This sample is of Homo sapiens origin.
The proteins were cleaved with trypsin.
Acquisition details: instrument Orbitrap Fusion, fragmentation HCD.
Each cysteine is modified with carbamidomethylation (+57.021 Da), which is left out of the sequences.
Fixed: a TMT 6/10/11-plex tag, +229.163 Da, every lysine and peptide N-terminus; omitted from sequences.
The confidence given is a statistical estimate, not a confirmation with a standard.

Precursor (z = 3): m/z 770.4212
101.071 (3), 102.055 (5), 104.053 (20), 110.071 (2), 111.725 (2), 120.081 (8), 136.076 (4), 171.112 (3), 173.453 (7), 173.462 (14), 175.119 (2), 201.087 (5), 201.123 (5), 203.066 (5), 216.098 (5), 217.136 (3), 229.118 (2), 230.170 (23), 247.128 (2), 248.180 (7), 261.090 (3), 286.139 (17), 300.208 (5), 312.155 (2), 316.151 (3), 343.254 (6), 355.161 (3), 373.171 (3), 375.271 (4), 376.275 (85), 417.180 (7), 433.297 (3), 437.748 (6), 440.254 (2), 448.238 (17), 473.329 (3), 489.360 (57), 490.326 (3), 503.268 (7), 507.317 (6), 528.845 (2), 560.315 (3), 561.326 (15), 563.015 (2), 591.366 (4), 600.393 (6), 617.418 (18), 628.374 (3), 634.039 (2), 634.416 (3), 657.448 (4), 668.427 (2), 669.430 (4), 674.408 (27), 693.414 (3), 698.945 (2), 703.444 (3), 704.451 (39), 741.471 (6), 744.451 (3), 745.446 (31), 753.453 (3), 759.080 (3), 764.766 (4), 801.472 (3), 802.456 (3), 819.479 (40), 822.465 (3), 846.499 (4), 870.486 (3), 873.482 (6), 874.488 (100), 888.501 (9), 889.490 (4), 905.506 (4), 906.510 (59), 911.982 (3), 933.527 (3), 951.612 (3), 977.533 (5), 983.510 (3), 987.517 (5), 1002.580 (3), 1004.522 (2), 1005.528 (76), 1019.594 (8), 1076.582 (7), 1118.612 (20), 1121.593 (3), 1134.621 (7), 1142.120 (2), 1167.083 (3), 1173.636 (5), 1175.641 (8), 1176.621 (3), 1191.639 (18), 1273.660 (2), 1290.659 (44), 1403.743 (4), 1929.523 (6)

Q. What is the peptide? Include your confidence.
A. W(+31.99)LLAEMLGDLSDSQLK
Match probability: 90%
Other contenders: none

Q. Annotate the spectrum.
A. 376.275 = y1, 489.360 = y2, 617.418 = y3, 704.451 = y4, 819.479 = y5, 906.510 = y6, 1019.594 = y7, 1134.621 = y8, 1191.639 = y9, 448.238 = b1, 561.326 = b2, 674.408 = b3, 745.446 = b4, 874.488 = b5, 1005.528 = b6, 1118.612 = b7, 1175.641 = b8, 1290.659 = b9, 1403.743 = b10, 600.393 = y3-NH3, 801.472 = y5-H2O, 802.456 = y5-NH3, 888.501 = y6-H2O, 889.490 = y6-NH3, 1173.636 = y9-H2O, 987.517 = b6-H2O, 846.499 = a5, 977.533 = a6, 171.112 = int(LG), 201.087 = int(AE), 201.123 = int(LS), 203.066 = int(SD), 216.098 = int(SQ), 229.118 = int(DL), 261.090 = int(EM), 286.139 = int(LGD), 316.151 = int(DLS), 373.171 = int(GDLS), 417.180 = int(MLGD), 101.071 = immonium Q, 102.055 = immonium E, 104.053 = immonium M, 230.170 = tag ion